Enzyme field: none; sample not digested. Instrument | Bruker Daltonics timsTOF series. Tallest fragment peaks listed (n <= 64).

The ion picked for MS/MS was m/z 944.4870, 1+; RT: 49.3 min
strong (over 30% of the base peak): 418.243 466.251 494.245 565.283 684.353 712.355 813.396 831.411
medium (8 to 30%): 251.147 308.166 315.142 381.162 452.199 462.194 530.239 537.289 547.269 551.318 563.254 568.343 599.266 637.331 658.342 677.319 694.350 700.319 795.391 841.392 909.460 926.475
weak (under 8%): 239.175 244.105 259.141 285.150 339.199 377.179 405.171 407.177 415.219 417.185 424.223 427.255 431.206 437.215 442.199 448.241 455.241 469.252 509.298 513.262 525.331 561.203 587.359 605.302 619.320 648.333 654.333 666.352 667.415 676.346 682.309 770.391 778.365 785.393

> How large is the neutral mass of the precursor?
The calculation (m/z − 1.00728) × 1 returns 943.480 Da.

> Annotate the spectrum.
637.33 is y5, 694.35 is y6 +G, 831.41 is y7 +H, 251.15 is b2 +LH, 308.17 is b3 +G, 494.25 is b4 +W, 565.28 is b5 +A, 712.36 is b6 +F, 813.40 is b7 +T, 619.32 is y5-H2O, 676.35 is y6-H2O, 547.27 is b5-H2O, 795.39 is b7-H2O, 466.25 is a4, 537.29 is a5, 684.35 is a6, 785.39 is a7, 926.48 is p-H2O, 244.11 is internal-GW, 315.14 is internal-GWA, 381.16 is internal-HGW, 452.20 is internal-HGWA

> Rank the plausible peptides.
LHGWAFTL (prob. 99%)